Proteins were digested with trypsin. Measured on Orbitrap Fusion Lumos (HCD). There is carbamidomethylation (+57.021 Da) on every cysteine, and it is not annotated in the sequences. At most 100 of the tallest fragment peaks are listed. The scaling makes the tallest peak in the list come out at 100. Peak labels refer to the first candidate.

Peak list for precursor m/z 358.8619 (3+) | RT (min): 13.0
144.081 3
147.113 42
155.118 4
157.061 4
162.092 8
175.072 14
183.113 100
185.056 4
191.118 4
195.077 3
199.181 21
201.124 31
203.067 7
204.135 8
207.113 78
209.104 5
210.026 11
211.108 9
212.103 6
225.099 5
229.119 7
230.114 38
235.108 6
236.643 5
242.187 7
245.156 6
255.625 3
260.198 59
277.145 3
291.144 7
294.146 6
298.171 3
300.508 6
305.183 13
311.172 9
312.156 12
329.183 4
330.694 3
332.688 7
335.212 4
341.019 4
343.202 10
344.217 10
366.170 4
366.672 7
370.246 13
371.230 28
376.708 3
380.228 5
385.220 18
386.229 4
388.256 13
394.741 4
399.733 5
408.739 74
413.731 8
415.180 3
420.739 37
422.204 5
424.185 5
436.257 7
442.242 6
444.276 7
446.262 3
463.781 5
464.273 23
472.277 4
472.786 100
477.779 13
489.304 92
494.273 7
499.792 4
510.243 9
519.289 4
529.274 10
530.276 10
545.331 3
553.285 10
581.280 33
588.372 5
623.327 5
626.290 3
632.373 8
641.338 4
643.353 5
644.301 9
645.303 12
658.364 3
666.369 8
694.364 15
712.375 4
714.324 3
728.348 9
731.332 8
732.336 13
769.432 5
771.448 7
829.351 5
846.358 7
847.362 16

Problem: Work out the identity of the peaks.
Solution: 147.11 y1; 260.20 y2; 632.37 y5; 769.43 y6; 385.22 y6 2+; 420.74 y7 2+; 494.27 y8 2+; 235.11 b2; 242.19 y2-H2O; 371.23 y3-H2O; 376.71 y6-NH3 2+; 207.11 a2; 510.24 int. HRSE

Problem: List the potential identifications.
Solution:
* SFAHRSELK - near certain
Likely also present: LLDSDSHTGK (3+), giving 204.14 y2; 305.18 y3; 442.24 y4; 529.27 y5; 644.30 y6; 731.33 y7; 846.36 y8